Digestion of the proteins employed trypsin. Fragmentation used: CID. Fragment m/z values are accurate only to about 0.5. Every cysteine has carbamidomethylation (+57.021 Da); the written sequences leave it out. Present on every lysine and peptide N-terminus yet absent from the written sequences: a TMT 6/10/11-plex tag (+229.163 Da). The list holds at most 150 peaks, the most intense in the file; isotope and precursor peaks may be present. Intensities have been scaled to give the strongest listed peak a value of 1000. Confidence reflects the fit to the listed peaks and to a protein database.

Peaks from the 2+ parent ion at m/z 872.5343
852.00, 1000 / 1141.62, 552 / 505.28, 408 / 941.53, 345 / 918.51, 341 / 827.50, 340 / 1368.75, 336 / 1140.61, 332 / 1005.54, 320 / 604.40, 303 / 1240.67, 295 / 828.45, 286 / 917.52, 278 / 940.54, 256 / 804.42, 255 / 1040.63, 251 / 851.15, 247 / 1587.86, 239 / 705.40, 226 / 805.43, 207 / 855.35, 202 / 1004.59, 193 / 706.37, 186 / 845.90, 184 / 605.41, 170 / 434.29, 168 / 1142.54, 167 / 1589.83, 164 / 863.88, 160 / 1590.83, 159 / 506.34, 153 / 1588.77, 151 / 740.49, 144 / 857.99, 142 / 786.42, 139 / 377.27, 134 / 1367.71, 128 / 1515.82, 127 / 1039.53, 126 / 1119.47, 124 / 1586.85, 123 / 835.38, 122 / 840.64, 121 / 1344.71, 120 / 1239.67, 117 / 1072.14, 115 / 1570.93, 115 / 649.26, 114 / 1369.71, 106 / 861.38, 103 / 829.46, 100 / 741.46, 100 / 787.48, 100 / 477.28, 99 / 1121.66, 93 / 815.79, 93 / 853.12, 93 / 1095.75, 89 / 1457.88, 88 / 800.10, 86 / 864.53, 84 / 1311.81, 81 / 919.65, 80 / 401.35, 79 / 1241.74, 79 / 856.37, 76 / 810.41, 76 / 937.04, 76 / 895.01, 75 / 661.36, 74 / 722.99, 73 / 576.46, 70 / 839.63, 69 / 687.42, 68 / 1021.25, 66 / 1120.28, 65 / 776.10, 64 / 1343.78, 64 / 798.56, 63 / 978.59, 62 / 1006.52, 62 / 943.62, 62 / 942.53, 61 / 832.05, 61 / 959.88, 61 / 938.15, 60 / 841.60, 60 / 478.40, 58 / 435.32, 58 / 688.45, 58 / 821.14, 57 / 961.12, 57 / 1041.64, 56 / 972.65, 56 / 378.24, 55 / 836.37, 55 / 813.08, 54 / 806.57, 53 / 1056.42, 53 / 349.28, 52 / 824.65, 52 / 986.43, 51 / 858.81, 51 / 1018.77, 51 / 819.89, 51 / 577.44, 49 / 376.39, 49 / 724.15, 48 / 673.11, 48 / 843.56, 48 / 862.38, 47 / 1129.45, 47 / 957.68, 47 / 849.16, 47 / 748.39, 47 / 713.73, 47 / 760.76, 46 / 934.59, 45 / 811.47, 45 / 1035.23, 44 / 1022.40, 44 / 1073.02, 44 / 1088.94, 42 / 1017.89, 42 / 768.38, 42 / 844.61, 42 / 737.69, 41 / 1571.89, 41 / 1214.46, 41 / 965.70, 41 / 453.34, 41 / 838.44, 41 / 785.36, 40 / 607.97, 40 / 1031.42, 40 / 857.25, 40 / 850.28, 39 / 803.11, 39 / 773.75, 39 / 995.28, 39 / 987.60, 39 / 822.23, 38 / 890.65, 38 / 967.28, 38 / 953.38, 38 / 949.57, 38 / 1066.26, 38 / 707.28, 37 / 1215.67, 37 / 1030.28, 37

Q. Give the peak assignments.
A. 401.35 y3 +LIR, 740.49 y6 +PLE, 827.50 y7 +S, 940.54 y8 +I, 1039.53 y9 +V, 1140.61 y10 +T, 1239.67 y11 +V, 1367.71 y13 +GA, 377.27 b1 +F, 434.29 b2 +G, 505.28 b3 +A, 604.40 b4 +V, 705.40 b5 +T, 804.42 b6 +V, 917.52 b7 +I, 1004.59 b8 +S, 1343.78 b11 +PLE, 810.41 y7-NH3, 687.42 b5-H2O, 786.42 b6-H2O, 349.28 a1, 477.28 a3, 435.32 b2 13C, 506.34 b3 13C, 811.47 y7-NH3 13C

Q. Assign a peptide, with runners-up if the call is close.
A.
#1 FGAVTVISPLELIR (99%)

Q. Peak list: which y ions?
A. y3, y6, y7, y8, y9, y10, y11 and y13.

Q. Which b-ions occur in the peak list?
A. b1, b2, b3, b4, b5, b6, b7, b8 and b11.

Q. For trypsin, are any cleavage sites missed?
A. None present.

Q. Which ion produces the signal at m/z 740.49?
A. m/z 740.49, ion y6, the last 6 residues (PLELIR), charge 1+.